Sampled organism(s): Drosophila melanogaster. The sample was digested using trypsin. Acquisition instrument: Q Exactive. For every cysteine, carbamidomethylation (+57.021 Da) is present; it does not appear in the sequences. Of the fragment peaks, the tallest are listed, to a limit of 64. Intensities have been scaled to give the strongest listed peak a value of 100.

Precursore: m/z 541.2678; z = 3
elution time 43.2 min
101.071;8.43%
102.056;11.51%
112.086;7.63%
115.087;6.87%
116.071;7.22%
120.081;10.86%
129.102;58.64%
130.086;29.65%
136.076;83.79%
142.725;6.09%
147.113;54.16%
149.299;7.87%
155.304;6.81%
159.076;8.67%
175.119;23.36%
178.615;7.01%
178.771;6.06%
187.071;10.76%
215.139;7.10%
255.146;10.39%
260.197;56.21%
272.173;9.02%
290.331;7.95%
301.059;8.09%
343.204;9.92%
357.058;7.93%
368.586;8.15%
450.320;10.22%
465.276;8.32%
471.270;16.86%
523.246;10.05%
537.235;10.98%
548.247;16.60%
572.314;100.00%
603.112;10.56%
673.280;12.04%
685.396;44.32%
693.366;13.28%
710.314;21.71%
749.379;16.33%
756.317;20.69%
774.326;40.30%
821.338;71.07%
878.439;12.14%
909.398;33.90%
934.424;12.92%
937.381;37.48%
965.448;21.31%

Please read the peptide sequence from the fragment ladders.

From precursor m/z 541.2678 and charge 3+, the neutral mass comes to 1620.782 Da.

The y series is read from the C-terminus and starts from water plus a proton (19.018):
y1 175.119: +156.101 = R
y2 272.173: +97.054 = P
y3 343.204: +71.031 = A
y4 471.270: +128.066 = Q
y5 572.314: +101.044 = T
y6 685.396: +113.082 = L/I
Remainder from the last y ion to MH+: 936.39 = residues left unassigned

With a proton (1.007) as the starting point, the b ladder from the N-terminus reads:
b 673.280: +672.273 = residues left unassigned
b 774.326: +101.046 = T
b 937.381: +163.055 = Y

The steps fix [gap 672.273]TYLTQAPR, where a mass stands for residues that they leave open. Read L as L or I.

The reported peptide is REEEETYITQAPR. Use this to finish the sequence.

- REEEE: calculated 672.271, observed 672.273
Whole peptide: calculated 1620.774 Da, measured 1620.782.

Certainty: 99%
Labelled peaks:
175.119: y1
272.173: y2
343.204: y3
471.270: y4
572.314: y5
685.396: y6
673.280: b5
774.326: b6
937.381: b7
255.146: y2-NH3
756.317: b6-H2O
909.398: a7
101.071: Q immonium
102.056: E immonium
112.086: R-NH3 immonium
136.076: Y immonium